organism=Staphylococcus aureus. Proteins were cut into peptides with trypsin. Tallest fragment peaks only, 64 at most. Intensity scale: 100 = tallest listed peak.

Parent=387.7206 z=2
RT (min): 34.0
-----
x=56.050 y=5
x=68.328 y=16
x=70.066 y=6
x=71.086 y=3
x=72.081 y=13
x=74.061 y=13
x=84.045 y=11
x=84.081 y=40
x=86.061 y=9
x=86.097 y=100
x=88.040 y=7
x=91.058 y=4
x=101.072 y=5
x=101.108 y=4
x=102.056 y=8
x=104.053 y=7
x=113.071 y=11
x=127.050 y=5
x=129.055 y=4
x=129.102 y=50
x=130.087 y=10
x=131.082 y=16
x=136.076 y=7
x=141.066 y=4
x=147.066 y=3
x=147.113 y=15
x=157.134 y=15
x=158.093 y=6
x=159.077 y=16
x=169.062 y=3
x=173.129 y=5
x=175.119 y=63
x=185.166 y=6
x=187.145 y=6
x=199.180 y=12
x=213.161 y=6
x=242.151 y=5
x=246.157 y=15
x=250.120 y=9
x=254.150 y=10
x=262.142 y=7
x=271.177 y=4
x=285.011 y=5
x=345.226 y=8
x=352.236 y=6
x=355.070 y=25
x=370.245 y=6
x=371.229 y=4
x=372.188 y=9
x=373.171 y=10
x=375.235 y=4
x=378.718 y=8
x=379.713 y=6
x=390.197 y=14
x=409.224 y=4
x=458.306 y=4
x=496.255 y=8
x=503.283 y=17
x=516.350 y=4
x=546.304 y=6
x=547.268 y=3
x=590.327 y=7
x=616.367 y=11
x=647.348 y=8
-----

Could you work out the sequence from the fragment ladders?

Precursor m/z 387.7206 at 2+ works out to 773.427 Da neutral mass.

We read the y series from the C-terminus, starting from water plus a proton (19.018):
y1 147.113: +128.095 = K
y2 262.142: +115.029 = D
y3 390.197: +128.055 = Q
y4 503.283: +113.086 = L/I
y5 616.367: +113.084 = L/I
Intact peptide (MH+) less the final y ion: 158.07 = a gap (could be A + S, or G + T, in either order)

Together the steps give <gap 158.07>LLQDK, with each open stretch written as its mass. L stands for leucine or isoleucine, which have the same mass.

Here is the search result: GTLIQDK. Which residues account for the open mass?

158.07: GT, 158.069 by calculation
Total: 773.428 Da calculated, 773.427 Da from the precursor.

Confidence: 99%
Ion assignments:
147.113	y1
262.142	y2
390.197	y3
503.283	y4
616.367	y5
159.077	b2
129.102	y1-H2O
130.087	y1-NH3
372.188	y3-H2O
373.171	y3-NH3
141.066	b2-H2O
254.150	b3-H2O
131.082	a2
378.718	p-H2O^2+
74.061	T immonium
84.045	Q-NH3 immonium
84.081	K-NH3 immonium
86.097	L/I immonium
88.040	D immonium
101.072	Q immonium
101.108	K immonium